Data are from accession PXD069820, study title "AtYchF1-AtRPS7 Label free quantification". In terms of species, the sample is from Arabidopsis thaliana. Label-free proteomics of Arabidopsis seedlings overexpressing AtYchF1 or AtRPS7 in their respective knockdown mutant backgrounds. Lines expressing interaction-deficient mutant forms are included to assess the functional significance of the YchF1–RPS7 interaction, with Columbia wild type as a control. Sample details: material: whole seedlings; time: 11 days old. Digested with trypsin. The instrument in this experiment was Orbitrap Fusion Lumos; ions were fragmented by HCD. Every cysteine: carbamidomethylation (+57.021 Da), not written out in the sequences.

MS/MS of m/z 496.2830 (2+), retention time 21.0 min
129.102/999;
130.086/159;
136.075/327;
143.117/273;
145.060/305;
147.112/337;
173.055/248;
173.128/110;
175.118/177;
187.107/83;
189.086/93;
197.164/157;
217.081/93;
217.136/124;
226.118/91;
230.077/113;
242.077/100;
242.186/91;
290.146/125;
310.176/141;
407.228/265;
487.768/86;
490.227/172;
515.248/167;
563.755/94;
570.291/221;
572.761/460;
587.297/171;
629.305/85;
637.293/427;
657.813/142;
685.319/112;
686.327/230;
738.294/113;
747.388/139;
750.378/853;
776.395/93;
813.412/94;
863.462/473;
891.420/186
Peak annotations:
175.118 y1
242.186 b2
290.146 y2
487.768 parent-NH3++
490.227 y4
637.293 y5
750.378 y6
863.462 y7
Assignment: KLLFAEDR (0.99)
Mods: none; Error: +1.6 ppm; Share of listed intensity explained: 28%; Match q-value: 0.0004; Neutral mass: 990.551 Da; Stretches of unproven order: A5-E6